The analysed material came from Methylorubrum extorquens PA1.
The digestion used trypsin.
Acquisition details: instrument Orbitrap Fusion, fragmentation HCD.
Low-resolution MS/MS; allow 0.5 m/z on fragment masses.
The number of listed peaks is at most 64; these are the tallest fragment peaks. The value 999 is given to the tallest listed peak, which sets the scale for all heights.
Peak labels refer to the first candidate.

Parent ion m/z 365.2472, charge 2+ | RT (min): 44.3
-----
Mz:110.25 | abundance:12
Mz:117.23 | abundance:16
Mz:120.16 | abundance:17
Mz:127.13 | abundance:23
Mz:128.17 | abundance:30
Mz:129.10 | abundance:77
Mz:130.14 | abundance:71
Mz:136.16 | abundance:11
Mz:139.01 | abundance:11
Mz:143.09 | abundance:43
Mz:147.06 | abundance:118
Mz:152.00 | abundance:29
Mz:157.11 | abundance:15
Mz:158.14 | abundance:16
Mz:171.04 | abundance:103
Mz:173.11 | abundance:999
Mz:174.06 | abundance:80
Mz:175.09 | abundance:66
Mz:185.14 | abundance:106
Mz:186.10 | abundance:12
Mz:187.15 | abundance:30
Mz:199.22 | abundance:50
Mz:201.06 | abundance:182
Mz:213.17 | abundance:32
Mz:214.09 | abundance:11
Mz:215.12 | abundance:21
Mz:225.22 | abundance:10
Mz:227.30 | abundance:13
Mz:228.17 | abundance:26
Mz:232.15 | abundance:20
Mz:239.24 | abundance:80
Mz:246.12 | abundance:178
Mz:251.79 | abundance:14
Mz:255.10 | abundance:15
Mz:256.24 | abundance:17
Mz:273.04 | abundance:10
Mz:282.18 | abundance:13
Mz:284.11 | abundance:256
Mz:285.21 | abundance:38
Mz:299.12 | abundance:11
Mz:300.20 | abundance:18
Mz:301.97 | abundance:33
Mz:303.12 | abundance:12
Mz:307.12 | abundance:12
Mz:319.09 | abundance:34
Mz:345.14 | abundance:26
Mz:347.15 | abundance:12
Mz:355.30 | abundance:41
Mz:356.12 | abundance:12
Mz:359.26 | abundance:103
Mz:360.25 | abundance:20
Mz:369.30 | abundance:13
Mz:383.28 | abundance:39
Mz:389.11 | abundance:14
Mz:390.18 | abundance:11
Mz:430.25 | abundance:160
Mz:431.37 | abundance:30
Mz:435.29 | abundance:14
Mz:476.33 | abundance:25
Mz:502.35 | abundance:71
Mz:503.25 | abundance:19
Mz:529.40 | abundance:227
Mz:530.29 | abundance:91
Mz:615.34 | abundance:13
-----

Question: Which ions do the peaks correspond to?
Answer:
* 147.06 = y1 +K
* 246.12 = y2 +V
* 359.26 = y3 +L
* 430.25 = y4 +A
* 529.40 = y5 +V
* 201.06 = b2 +SL
* 129.10 = y1-H2O
* 228.17 = y2-H2O
* 173.11 = a2
* 360.25 = y3+i
* 431.37 = y4+i
* 530.29 = y5+i

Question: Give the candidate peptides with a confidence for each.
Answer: SLVALVK - 0.99

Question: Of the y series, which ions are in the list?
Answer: y1, y2, y3, y4 and y5.